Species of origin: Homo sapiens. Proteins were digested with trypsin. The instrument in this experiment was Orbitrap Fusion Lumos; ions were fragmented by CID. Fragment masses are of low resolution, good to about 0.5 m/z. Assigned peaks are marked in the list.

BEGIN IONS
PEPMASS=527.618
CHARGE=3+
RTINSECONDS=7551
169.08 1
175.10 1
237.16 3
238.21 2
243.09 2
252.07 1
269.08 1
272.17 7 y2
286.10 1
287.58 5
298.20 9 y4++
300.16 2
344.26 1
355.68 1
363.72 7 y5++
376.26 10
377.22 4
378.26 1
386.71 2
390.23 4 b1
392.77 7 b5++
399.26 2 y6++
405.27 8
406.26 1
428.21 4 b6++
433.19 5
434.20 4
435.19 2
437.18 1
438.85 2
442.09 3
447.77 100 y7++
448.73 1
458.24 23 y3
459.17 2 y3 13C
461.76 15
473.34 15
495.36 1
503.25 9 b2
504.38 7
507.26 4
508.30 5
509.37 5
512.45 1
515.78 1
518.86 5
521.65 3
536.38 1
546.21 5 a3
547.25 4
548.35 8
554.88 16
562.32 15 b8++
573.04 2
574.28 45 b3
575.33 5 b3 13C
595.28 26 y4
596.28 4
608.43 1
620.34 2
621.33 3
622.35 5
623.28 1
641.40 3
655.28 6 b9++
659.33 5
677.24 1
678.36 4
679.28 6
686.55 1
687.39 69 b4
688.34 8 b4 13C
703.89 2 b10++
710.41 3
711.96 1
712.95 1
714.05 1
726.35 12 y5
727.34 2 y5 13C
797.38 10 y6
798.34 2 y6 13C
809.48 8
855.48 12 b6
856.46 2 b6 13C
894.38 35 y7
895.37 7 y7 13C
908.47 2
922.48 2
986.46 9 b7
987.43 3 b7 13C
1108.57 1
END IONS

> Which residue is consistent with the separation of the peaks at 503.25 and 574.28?
Taking the difference yields 71.03, in agreement with alanine (A), residue mass 71.04.

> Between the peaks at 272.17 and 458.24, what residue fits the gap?
The gap amounts to 186.07; the matching residue is tryptophan (W) at residue mass 186.08.

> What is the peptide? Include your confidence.
[+229.1629]-C[+57.0215]LALPAMHWPR
Confidence in the match: 99%

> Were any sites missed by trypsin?
It has none.

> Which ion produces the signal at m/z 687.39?
Peak m/z 687.39 -> b4: the first 4 residues (CLAL), charge 1+.